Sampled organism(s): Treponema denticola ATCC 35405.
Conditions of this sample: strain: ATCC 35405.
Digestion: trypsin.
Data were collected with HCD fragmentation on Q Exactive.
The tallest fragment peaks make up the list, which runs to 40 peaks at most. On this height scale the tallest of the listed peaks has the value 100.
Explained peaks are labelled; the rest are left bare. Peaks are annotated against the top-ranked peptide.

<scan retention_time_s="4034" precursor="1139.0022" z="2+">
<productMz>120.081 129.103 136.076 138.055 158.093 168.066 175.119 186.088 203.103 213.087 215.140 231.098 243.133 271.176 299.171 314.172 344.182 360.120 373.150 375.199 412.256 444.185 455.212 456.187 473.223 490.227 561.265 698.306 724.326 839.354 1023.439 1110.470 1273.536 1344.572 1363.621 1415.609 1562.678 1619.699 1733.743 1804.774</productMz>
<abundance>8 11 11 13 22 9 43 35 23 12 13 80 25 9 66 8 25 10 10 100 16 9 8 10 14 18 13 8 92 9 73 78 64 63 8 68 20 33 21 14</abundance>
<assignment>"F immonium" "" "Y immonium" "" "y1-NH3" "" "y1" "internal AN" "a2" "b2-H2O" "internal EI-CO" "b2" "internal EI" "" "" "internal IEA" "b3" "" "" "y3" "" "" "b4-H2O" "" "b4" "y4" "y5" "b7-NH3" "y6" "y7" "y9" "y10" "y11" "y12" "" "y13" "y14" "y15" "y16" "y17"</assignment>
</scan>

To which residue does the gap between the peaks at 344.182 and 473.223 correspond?
Measured gap 129.041 versus residue mass 129.043: a match to glutamate (E).

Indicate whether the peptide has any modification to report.
No reportable modification.

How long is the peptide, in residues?
A total of 21 residues.

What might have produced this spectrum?
TEIEANGFAAYSPSDYADAER
Chance of being right: 0.99
Alternatives: -

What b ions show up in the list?
b2, b3 and b4.